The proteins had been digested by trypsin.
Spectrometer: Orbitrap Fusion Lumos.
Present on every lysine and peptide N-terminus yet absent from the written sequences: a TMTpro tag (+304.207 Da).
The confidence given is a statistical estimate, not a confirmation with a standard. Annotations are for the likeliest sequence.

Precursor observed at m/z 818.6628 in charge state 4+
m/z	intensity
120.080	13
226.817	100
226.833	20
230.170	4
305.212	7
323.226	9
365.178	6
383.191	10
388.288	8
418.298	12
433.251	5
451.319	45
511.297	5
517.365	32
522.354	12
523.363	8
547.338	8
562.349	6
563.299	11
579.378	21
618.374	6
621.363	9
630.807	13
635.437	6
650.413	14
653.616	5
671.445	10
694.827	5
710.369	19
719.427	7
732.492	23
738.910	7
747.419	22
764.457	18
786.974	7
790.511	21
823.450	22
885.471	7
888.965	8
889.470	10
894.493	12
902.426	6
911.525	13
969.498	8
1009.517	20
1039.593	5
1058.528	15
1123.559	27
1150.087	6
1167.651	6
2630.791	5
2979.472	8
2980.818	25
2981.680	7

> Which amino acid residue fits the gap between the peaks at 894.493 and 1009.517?
Peak-to-peak difference 115.024; matches aspartate (D), residue mass 115.027.

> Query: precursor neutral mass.
3270.622 Da [(m/z − 1.00728) × 4].

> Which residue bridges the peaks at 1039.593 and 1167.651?
The residue mass of glutamine (Q) is 128.059, which matches the gap of 128.058.

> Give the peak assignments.
451.319 y1 +K
579.378 y2 +Q
650.413 y3 +A
764.457 y4 +N
911.525 y5 +F
1039.593 y6 +Q
1167.651 y7 +Q
563.299 b2 +EE
710.369 b3 +F
823.450 b4 +L
894.493 b5 +A
1009.517 b6 +D
1123.559 b7 +N
562.349 y2-NH3
383.191 int. PGID
120.080 imm F
305.212 tag ion

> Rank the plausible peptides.
EEFLADNPGIDAEDANVQQFNAQK (prob. 99%)

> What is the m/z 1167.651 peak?
That peak, m/z 1167.651, is y7: the last 7 residues (QQFNAQK), charge 1+.